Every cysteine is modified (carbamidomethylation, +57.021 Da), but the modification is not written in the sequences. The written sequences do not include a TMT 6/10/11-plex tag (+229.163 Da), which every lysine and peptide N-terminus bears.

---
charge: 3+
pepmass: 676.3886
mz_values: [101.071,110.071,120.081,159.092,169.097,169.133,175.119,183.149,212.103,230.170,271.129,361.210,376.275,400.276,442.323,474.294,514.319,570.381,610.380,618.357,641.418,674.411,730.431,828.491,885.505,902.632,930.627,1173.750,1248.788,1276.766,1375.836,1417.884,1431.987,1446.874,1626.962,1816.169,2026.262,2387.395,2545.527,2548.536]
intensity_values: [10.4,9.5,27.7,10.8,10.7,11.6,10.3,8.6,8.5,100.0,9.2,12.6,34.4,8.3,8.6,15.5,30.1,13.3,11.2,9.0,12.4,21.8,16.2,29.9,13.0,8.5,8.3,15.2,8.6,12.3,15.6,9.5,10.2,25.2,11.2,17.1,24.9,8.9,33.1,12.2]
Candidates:
1) MLLSPGGVSQPLTASLAR (90%)
Modified residues: only the fixed ones; Formula: C86[13C]4H156N23[15N]O26S; Calculated mass: 2026.1448 Da; Share of listed intensity explained: 33%; Bond coverage: 7 of 17; Measured neutral mass: 2026.144 Da
Interpreted peaks: y1 175.119, y6 618.357, b1 361.210, b2 474.294, b4 674.411, b6 828.491, b7 885.505, immonium Q 101.071, cleaved tag 230.170

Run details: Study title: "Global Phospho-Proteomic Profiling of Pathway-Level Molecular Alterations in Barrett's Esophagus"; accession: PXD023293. This sample is of Homo sapiens origin. The sample: material: esophageal biopsy; multiplexed: Barrett's esophagus, paired adjacent normal and non-Barrett's control biopsies. Protein digestion was performed with trypsin. The mass spectrometer was Q Exactive HF-X. These are deconvoluted peaks, so an ion of higher charge, the precursor included, can appear at its 1+ m/z.